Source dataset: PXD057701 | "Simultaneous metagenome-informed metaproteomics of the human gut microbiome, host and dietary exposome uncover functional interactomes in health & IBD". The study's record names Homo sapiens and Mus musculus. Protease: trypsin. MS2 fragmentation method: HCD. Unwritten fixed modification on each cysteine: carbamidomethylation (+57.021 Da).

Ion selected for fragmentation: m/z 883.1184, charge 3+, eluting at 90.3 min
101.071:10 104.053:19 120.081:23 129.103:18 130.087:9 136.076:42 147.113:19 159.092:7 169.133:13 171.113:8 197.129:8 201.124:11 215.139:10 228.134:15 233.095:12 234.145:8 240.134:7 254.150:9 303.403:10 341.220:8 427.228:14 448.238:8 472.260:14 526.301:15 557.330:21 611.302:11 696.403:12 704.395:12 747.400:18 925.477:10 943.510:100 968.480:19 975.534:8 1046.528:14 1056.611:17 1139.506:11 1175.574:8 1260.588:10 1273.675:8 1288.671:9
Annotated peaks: 147.113 -> y1 +K | 234.145 -> y2 +S | 448.238 -> y4 +DV | 747.400 -> y7 +GLE | 943.510 -> y9 +PV | 472.260 -> y9(2+) | 1056.611 -> y10 +L | 1288.671 -> y12 +TM | 171.113 -> b2 +VA | 228.134 -> b3 +G | 427.228 -> b6 +AGA | 526.301 -> b7 +V | 696.403 -> b9 +GL | 925.477 -> b12 +GGD | 1260.588 -> b15 +YDG | 129.103 -> y1-H2O | 130.087 -> y1-NH3 | 169.133 -> internal PV-CO | 197.129 -> internal PV | 201.124 -> internal VT | 233.095 -> internal TM | 254.150 -> internal PVG | 341.220 -> internal AVGL | 611.302 -> internal PVGLED | 104.053 -> imm. M | 136.076 -> imm. Y
Ranked matches:
#1 VAGAGAVGLGGDYDGVTMLPVGLEDVSK (very strong, 99%)
PTMs: none
Molecular formula: C115H187N29O40S
Intensity explained: 72%
Cleavages seen: 14 of 27
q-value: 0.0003
Protein: Dipeptidase 1 (Dpep1, P31428)
Protein positions: 293-320
Precursor neutral mass: 2646.333 Da